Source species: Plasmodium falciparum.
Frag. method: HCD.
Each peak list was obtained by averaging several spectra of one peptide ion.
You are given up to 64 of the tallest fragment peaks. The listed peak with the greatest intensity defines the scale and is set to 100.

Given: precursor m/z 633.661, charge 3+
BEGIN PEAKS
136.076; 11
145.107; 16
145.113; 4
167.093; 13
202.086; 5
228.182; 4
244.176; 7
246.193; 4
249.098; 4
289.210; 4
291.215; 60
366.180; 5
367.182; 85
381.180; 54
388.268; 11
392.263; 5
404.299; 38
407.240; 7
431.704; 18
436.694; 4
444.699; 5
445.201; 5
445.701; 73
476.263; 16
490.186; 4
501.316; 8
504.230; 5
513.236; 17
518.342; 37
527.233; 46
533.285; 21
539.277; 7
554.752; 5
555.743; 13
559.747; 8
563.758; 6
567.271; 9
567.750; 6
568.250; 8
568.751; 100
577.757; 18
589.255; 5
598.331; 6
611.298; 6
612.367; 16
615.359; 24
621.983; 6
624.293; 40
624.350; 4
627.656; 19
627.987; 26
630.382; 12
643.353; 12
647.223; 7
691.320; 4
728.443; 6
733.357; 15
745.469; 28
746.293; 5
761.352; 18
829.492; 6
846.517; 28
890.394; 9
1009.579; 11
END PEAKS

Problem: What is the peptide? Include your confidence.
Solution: (itraq4)-VYC(cam)GHEYTINNLK(itraq4) [99%]

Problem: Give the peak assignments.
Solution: [(568.751, "b8-H2O²⁺"), (445.701, "b6²⁺"), (291.215, "y1"), (381.180, "b5²⁺"), (527.233, "b7²⁺"), (624.293, "b4"), (404.299, "y2"), (518.342, "y3"), (846.517, "y6"), (745.469, "y5"), (627.987, "p-NH3³⁺"), (615.359, "y4-NH3"), (627.656, "p-H2O³⁺"), (761.352, "b5"), (577.757, "b8²⁺"), (145.107, "cleaved tag"), (733.357, "a5"), (136.076, "Y immonium"), (1009.579, "y7"), (890.394, "b6"), (567.271, "b3"), (501.316, "y3-NH3"), (539.277, "a3"), (244.176, "b1"), (407.240, "b2"), (728.443, "y5-NH3"), (829.492, "y6-NH3"), (691.320, "b10²⁺"), (436.694, "b6-H2O²⁺")]

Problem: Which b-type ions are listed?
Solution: b1, b2, b3, b4, b5, b6, b7, b8 and b10.

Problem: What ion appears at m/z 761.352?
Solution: Ion: b5. m/z: 761.352. Corresponds to the first 5 residues (VYCGH), charge 1+.

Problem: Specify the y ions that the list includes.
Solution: y1, y2, y3, y5, y6 and y7.